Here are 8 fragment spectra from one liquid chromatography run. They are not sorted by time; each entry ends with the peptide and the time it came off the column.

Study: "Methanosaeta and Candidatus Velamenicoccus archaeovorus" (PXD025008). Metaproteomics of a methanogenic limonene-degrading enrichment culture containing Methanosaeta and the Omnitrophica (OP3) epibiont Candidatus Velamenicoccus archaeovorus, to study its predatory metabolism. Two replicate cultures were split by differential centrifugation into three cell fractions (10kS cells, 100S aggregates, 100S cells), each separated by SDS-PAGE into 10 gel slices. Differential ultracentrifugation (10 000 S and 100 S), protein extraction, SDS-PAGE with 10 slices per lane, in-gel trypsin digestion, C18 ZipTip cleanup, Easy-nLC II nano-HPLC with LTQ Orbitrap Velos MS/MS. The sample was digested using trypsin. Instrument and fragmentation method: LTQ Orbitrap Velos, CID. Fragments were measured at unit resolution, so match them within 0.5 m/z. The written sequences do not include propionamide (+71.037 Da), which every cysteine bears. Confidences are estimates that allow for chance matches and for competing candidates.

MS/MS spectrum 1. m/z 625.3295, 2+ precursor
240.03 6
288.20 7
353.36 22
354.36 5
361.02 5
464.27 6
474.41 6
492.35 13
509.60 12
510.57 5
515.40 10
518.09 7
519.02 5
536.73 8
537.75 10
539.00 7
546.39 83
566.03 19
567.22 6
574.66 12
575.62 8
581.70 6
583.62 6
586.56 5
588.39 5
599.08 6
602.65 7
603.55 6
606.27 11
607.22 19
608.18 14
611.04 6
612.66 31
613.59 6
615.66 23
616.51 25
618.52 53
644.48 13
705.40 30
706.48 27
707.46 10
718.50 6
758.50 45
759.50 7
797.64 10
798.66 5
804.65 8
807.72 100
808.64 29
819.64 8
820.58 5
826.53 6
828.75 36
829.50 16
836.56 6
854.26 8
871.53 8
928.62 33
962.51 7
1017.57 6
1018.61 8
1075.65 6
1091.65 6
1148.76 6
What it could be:
#1 SAYGLNENILR - very strong
Labelled peaks:
288.20 → y(2)+
515.40 → y(4)+
644.48 → y(5)+
758.50 → y(6)+
871.53 → y(7)+
928.62 → y(8)+
1091.65 → y(9)+
546.39 → y(9)++
492.35 → b(5)+
606.27 → b(6)+
962.51 → b(9)+
1075.65 → b(10)+
474.41 → b(5)-H2O+
588.39 → b(6)-H2O+
718.50 → b(7)-NH3+
616.51 → prec-H2O++
759.50 → y(6)+ isotope
Eluted at 44.6 min

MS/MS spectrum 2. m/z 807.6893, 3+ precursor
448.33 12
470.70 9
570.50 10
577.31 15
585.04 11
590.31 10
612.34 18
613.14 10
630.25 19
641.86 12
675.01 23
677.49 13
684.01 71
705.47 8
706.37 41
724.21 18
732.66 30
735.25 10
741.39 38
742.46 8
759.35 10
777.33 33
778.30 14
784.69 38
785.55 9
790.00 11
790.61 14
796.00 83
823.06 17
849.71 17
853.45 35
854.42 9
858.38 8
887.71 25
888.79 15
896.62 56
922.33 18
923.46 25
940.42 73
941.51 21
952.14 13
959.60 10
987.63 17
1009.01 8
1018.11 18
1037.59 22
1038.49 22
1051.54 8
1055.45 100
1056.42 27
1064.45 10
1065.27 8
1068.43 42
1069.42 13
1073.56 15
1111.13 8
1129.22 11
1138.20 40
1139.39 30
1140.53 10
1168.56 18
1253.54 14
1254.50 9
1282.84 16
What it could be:
#1 EAWNEFYQANLDSFEETAEK - very strong
Labelled peaks:
448.33 → y(4)+
577.31 → y(5)+
706.37 → y(6)+
853.45 → y(7)+
1055.45 → y(9)+
1168.56 → y(10)+
585.04 → y(10)++
641.86 → y(11)++
677.49 → y(12)++
823.06 → y(14)++
896.62 → y(15)++
1018.11 → y(17)++
1111.13 → y(18)++
630.25 → b(5)+
777.33 → b(6)+
1068.43 → b(8)+
1253.54 → b(10)+
684.01 → b(11)++
784.69 → b(13)++
858.38 → b(14)++
987.63 → b(16)++
1073.56 → b(18)++
1138.20 → b(19)++
1009.01 → y(17)-H2O++
759.35 → b(6)-H2O+
1064.45 → b(18)-H2O++
470.70 → y(8)++ or b(7)++
741.39 → y(13)++ or b(12)++
922.33 → b(7)-H2O+ or y(8)-H2O+
940.42 → y(8)+ or b(7)+
778.30 → b(6)+ isotope
854.42 → y(7)+ isotope
1056.42 → y(9)+ isotope
1069.42 → b(8)+ isotope
1254.50 → b(10)+ isotope
Eluted at 72.7 min

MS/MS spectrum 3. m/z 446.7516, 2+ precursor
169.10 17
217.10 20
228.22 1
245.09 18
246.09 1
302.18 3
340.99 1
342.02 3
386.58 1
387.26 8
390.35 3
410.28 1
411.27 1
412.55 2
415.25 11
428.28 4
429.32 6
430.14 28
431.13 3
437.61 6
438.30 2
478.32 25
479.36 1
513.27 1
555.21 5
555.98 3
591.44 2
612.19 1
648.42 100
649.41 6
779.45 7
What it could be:
#1 LMGIPFSK - very strong
Labelled peaks:
478.32 → y(4)+
591.44 → y(5)+
648.42 → y(6)+
779.45 → y(7)+
390.35 → y(7)++
245.09 → b(2)+
302.18 → b(3)+
415.25 → b(4)+
387.26 → a(4)+
217.10 → a(2)+ or y(2)-NH3+
479.36 → y(4)+ isotope
649.41 → y(6)+ isotope
Eluted at 52.9 min

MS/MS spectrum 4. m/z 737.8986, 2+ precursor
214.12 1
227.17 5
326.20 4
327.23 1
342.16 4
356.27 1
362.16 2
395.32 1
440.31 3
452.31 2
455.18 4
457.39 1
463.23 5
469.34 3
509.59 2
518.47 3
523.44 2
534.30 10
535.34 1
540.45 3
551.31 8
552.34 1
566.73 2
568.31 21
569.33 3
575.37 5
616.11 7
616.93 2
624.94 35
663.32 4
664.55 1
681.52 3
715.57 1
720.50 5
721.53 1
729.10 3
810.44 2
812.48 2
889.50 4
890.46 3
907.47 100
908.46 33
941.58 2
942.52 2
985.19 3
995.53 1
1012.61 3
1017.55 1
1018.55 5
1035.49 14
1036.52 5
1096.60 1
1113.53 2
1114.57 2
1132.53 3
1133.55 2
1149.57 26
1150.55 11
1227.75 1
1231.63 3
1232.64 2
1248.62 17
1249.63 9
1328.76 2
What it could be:
#1 IIVNQPFEATNTK - very strong
Labelled peaks:
362.16 → y(3)+
463.23 → y(4)+
534.30 → y(5)+
663.32 → y(6)+
810.44 → y(7)+
907.47 → y(8)+
1035.49 → y(9)+
518.47 → y(9)++
1149.57 → y(10)+
575.37 → y(10)++
1248.62 → y(11)+
624.94 → y(11)++
681.52 → y(12)++
227.17 → b(2)+
326.20 → b(3)+
440.31 → b(4)+
568.31 → b(5)+
812.48 → b(7)+
941.58 → b(8)+
1012.61 → b(9)+
1113.53 → b(10)+
889.50 → y(8)-H2O+
1018.55 → y(9)-NH3+
1132.53 → y(10)-NH3+
1231.63 → y(11)-NH3+
551.31 → b(5)-NH3+
995.53 → b(9)-NH3+
1096.60 → b(10)-NH3+
540.45 → a(5)+
729.10 → prec-H2O++
535.34 → y(5)+ isotope
552.34 → b(5)-NH3+ isotope
569.33 → b(5)+ isotope
908.46 → y(8)+ isotope
1036.52 → y(9)+ isotope
1114.57 → b(10)+ isotope
1133.55 → y(10)-NH3+ isotope
1150.55 → y(10)+ isotope
1232.64 → y(11)-NH3+ isotope
1249.63 → y(11)+ isotope
Eluted at 38.5 min

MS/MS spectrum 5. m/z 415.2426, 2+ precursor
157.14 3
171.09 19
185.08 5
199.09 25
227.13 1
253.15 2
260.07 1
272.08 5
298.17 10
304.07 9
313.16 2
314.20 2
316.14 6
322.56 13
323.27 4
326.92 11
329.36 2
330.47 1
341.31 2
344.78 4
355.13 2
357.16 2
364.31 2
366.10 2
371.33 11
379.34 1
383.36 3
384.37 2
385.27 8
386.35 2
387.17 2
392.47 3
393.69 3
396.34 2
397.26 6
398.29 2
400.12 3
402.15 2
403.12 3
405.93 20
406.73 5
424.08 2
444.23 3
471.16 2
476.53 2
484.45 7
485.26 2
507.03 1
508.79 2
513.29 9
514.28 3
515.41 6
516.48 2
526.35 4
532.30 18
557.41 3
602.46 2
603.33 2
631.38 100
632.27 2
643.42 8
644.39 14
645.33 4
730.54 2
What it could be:
#1 VVVIDER - strong
Labelled peaks:
304.07 → y(2)+
532.30 → y(4)+
631.38 → y(5)+
316.14 → y(5)++
199.09 → b(2)+
298.17 → b(3)+
526.35 → b(5)+
157.14 → y(1)-H2O+
171.09 → a(2)+
632.27 → y(5)+ isotope
Eluted at 24.3 min

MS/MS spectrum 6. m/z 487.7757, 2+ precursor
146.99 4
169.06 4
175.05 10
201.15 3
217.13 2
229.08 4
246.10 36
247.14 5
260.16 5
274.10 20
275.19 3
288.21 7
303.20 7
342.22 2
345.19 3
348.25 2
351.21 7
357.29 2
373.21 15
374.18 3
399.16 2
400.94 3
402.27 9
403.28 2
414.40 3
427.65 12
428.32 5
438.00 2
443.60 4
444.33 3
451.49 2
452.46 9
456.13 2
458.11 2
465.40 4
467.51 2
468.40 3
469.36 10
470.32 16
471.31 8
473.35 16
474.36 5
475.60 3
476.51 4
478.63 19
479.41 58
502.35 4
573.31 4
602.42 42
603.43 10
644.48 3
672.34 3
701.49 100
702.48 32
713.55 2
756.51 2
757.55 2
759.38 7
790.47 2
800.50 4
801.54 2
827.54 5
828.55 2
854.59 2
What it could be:
#1 CVVEAVKR - very strong
Labelled peaks:
175.05 → y(1)+
303.20 → y(2)+
402.27 → y(3)+
473.35 → y(4)+
602.42 → y(5)+
701.49 → y(6)+
274.10 → b(2)+
373.21 → b(3)+
502.35 → b(4)+
573.31 → b(5)+
672.34 → b(6)+
146.99 → a(1)+
246.10 → a(2)+
345.19 → a(3)+
478.63 → prec-H2O++
374.18 → b(3)+ isotope
403.28 → y(3)+ isotope
474.36 → y(4)+ isotope
603.43 → y(5)+ isotope
702.48 → y(6)+ isotope
Eluted at 14.9 min

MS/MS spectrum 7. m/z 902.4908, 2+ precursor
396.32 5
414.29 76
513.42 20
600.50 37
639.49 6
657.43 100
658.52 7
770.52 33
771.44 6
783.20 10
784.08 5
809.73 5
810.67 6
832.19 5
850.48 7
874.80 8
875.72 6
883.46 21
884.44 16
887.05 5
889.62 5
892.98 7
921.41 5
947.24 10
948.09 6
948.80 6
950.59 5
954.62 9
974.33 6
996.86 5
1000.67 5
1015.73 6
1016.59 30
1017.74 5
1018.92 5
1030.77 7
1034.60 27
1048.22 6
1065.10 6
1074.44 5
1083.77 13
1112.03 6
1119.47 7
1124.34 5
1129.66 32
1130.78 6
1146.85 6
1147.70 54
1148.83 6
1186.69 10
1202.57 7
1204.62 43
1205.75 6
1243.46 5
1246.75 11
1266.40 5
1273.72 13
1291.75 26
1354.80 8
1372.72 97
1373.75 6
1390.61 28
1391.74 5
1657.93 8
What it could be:
#1 TVEDLYEALIGSVPGIK - very strong
Labelled peaks:
414.29 → y(4)+
513.42 → y(5)+
600.50 → y(6)+
657.43 → y(7)+
770.52 → y(8)+
883.46 → y(9)+
954.62 → y(10)+
1083.77 → y(11)+
1246.75 → y(12)+
850.48 → b(7)+
921.41 → b(8)+
1034.60 → b(9)+
1147.70 → b(10)+
1204.62 → b(11)+
1291.75 → b(12)+
1390.61 → b(13)+
1657.93 → b(16)+
396.32 → y(4)-H2O+
639.49 → y(7)-H2O+
1016.59 → b(9)-H2O+
1129.66 → b(10)-H2O+
1186.69 → b(11)-H2O+
1273.72 → b(12)-H2O+
1372.72 → b(13)-H2O+
658.52 → y(7)+ isotope
771.44 → y(8)+ isotope
1017.74 → b(9)-H2O+ isotope
1130.78 → b(10)-H2O+ isotope
1148.83 → b(10)+ isotope
1205.75 → b(11)+ isotope
1391.74 → b(13)+ isotope
Eluted at 75.8 min

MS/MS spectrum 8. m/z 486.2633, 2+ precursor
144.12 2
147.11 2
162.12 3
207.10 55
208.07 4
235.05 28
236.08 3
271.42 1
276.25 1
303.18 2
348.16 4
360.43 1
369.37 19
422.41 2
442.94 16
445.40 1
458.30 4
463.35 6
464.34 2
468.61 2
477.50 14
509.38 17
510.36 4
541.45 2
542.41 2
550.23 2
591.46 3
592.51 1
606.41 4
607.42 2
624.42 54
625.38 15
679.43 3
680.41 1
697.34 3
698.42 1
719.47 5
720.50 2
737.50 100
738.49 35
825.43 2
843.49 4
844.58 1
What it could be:
#1 SFIDSFKK - very strong
Labelled peaks:
422.41 → y(3)+
509.38 → y(4)+
624.42 → y(5)+
737.50 → y(6)+
369.37 → y(6)++
442.94 → y(7)++
235.05 → b(2)+
348.16 → b(3)+
463.35 → b(4)+
697.34 → b(6)+
825.43 → b(7)+
606.41 → y(5)-H2O+
719.47 → y(6)-H2O+
679.43 → b(6)-H2O+
207.10 → a(2)+
477.50 → prec-H2O++
464.34 → b(4)+ isotope
510.36 → y(4)+ isotope
625.38 → y(5)+ isotope
680.41 → b(6)-H2O+ isotope
698.42 → b(6)+ isotope
738.49 → y(6)+ isotope
Eluted at 39.5 min